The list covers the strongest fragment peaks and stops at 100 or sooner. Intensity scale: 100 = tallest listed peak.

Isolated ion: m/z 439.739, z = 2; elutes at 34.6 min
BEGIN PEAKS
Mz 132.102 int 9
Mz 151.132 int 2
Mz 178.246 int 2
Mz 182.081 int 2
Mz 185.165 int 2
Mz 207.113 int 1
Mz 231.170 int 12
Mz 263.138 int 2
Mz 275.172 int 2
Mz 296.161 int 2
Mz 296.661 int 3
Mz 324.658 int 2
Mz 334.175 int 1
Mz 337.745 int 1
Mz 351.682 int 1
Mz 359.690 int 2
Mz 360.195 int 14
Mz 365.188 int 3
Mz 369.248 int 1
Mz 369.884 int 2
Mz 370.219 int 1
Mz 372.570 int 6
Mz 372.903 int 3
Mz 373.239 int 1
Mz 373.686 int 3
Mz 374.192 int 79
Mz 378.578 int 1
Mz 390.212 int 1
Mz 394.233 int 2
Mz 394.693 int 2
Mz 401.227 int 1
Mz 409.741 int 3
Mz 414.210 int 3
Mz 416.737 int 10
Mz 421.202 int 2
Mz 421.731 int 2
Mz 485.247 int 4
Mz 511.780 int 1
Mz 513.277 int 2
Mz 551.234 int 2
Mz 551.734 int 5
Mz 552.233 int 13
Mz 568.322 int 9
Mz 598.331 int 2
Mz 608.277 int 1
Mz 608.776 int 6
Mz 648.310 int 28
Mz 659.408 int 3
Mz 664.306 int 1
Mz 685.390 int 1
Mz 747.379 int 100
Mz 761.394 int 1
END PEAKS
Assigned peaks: 132.102 is y1 | 231.170 is y2 | 263.138 is internal YV | 324.658 is b6++ | 334.175 is internal AYV | 365.188 is b7-H2O++ | 374.192 is b7++ | 394.233 is y3 | 414.210 is b4 | 485.247 is b5 | 648.310 is b6 | 747.379 is b7
ID: GRAEAYVL
Match probability: 0.99
Modified residues: none | Monoisotopic mass: 877.4658 Da | Intensity explained: 67% | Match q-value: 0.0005 | Protein: DNA-directed RNA polymerase I subunit RPA1 (POLR1A, O95602) | Position in protein: 604-611 | Taxon: Homo sapiens | Stretches of unproven order: G1-E4

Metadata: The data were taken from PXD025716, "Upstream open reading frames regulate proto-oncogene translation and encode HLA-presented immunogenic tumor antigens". Sample from Homo sapiens. Experimental condition: material: CD34-enriched hematopoietic progenitor cells from mobilized blood; clinical group: benign (no hematological malignancy); extract: HLA class I peptides (W6/32 immunoaffinity); method: nano-LC-MS/MS, Orbitrap Fusion Lumos, CID, positive. Undigested sample; no protease applied. Which fragmentation method? CID.